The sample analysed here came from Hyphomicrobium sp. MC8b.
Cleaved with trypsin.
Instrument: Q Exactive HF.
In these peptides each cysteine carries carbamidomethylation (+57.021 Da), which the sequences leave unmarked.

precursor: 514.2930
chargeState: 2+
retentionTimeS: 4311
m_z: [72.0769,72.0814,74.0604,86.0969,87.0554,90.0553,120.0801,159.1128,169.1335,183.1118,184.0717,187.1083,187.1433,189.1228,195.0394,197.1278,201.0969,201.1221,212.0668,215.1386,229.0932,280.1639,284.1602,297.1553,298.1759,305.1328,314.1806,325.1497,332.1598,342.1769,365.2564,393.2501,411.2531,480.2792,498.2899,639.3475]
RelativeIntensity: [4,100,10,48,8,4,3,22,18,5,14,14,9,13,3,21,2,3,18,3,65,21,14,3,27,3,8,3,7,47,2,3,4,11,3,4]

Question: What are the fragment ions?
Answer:
imm(V): 72.08
imm(T): 74.06
imm(L/I): 86.10
a1: 87.06
y1: 90.06
internal SV-CO: 159.11
internal PV-CO: 169.13
internal VT-H2O: 183.11
internal SV: 187.11
internal TL-CO: 187.14
y2: 189.12
internal PV: 197.13
a2: 201.10
internal VT: 201.12
b2-NH3: 212.07
internal TL: 215.14
b2: 229.09
internal PVT-H2O: 280.16
internal PVT: 298.18
a3: 314.18
b3-NH3: 325.15
b3: 342.18
internal PVTLS: 498.29
b6: 639.35

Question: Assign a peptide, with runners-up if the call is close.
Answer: NNIPVTLSVA
Est. probability: 98%

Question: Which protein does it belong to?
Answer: Peroxiredoxin, Ohr subfamily (SAMN04488557_3407, A0A1I7NTG5, Hyphomicrobium facile), residues 125 to 134.

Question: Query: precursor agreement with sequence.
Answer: m/z (calc) = 514.2928; error = +0.5 ppm.